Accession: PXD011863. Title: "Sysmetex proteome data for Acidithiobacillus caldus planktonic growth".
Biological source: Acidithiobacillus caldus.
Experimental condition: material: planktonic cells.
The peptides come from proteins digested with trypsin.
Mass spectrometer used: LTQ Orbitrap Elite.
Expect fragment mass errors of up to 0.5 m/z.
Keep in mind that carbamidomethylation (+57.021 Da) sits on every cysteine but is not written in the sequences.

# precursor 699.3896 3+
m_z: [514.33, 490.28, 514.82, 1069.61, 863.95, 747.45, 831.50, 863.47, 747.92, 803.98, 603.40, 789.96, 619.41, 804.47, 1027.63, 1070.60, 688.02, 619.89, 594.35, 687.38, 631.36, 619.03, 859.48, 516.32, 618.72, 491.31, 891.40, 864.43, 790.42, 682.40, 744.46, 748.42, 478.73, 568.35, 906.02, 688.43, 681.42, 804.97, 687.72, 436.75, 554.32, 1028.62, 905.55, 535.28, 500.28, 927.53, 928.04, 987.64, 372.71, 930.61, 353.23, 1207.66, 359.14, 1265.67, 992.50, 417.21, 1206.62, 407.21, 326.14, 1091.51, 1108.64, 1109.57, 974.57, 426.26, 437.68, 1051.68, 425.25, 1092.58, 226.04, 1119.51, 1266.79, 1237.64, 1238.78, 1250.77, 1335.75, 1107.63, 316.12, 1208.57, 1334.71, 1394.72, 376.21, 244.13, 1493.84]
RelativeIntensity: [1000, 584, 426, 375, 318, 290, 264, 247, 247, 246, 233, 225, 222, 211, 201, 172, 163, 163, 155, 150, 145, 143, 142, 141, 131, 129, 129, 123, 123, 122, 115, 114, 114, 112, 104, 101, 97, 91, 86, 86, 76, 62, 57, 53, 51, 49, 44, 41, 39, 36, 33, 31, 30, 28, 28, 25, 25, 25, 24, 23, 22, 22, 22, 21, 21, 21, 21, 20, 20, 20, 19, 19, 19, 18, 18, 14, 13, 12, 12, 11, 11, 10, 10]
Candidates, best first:
  [+43.0058]-DKPALGSFPLPVEVIPFAR 0.80
  another sequence or form 0.20
Marked peaks: 478.73 -> b9²⁺; 490.28 -> y4; 491.31 -> y4 13C; 514.33 -> y9²⁺; 535.28 -> b10²⁺; 568.35 -> b5; 603.40 -> y5; 619.41 -> y11²⁺; 747.45 -> b14²⁺; 803.98 -> b15²⁺; 831.50 -> y7; 859.48 -> b8; 905.55 -> y17²⁺; 930.61 -> y8; 1027.63 -> y9; 1028.62 -> y9 13C; 1051.68 -> b10-H2O; 1069.61 -> b10; 1070.60 -> b10 13C; 1265.67 -> b12; 1266.79 -> b12 13C; 1394.72 -> b13; 1493.84 -> b14